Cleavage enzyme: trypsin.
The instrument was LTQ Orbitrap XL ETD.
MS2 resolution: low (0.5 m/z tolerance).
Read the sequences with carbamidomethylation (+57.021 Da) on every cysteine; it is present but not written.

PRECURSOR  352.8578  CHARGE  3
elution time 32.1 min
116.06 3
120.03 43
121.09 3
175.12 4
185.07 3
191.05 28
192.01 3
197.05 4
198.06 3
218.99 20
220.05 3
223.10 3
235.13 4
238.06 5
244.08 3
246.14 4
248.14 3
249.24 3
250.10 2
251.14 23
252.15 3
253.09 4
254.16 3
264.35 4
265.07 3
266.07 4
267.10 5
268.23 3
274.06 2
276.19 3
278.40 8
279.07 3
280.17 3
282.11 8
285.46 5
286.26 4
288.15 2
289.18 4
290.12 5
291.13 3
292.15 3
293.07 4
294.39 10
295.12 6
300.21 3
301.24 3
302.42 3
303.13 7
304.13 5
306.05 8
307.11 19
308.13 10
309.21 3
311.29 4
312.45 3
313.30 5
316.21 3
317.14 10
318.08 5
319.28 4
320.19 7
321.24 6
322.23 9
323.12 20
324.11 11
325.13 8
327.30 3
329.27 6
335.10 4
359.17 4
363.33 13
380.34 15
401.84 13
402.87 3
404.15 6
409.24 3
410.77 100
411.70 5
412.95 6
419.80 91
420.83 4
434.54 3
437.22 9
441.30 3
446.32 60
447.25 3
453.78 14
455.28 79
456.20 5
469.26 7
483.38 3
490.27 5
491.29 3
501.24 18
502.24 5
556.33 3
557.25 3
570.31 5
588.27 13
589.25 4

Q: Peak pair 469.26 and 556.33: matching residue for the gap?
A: Delta = 87.07; match: serine (S) (residue mass 87.03).

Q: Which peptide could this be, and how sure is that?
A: FALHSPTQR (99%)

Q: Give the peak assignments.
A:
120.03 immonium F
175.12 y1
191.05 a2
218.99 b2
251.14 y4²⁺
303.13 y2
363.33 y6²⁺
410.77 y7-H2O²⁺
419.80 y7²⁺
446.32 y8-H2O²⁺
455.28 y8²⁺
469.26 b4
501.24 y4
502.24 y4 iso1
556.33 b5
588.27 y5
589.25 y5 iso1

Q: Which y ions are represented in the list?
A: y1, y2, y4, y5, y6, y7 and y8.

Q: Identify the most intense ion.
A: Assignment for m/z 410.77: y7-H2O²⁺, i.e. the last 7 residues (LHSPTQR), charge 2+ after loss of water.

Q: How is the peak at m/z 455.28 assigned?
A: That's y8²⁺ at m/z 455.28, in other words the last 8 residues (ALHSPTQR), charge 2+.